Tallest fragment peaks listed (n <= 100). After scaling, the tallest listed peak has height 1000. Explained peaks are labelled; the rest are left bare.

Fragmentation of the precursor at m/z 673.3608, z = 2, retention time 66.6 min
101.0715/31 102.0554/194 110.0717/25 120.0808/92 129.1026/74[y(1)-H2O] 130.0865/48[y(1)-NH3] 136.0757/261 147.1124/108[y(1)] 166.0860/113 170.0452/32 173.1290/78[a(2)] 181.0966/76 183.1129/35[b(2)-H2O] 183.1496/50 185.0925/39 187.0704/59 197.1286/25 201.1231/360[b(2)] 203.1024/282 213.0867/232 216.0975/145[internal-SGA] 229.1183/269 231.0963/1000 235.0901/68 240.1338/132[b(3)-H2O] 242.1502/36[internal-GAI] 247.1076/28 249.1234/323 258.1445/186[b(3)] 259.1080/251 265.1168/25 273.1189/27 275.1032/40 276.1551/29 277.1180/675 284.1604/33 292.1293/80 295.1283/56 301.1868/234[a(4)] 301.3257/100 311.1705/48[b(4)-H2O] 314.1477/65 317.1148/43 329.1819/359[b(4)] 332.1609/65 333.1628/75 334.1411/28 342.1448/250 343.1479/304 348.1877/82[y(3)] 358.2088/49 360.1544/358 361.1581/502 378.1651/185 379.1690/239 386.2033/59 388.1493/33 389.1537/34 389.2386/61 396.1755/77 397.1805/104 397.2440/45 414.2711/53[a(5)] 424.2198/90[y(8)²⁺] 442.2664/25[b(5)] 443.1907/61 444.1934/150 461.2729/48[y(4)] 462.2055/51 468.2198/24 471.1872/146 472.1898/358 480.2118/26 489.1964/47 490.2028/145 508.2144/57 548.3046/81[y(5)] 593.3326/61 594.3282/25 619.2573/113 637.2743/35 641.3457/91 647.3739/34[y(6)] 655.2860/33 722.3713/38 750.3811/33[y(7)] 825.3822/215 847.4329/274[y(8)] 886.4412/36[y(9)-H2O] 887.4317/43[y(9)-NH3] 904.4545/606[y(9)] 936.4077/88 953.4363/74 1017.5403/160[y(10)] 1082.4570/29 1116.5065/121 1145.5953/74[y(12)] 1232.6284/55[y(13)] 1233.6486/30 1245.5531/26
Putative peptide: ISGAIGPCVSLNSK
How sure: very high, 99%
Not ruled out: none
PTMs: none | Elemental formula: C57H100N16O19S | Monoisotopic mass: 1344.7071 Da | Precursor error: -0.1 ppm | Matched intensity: 28% | Backbone bonds with an ion: 12 of 13 | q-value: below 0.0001 | Source protein: Protein transport protein Sec23A (Sec23a, Q01405) | Protein positions: 416-429 | Organism: Mus musculus | Precursor neutral mass: 1344.707 Da | Stretches of unproven order: N12-S13
Likely also present: VEYQCEGFLEK (2+, m/z 672.81): 229.12 = b(2) | 276.16 = y(2) | 389.24 = y(3) | 593.33 = y(5) | 722.37 = y(6) | 825.38 = y(7) | 953.44 = y(8) | 1116.51 = y(9)

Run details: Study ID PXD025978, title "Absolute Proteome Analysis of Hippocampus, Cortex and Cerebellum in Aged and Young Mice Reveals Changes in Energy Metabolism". Sample origin: Mus musculus. Conditions of this sample: strain: C57BL/10J; extract: SDS lysate, MED FASP LysC and trypsin digest. Digestion enzyme: trypsin. Acquisition details: instrument Q Exactive HF, fragmentation HCD.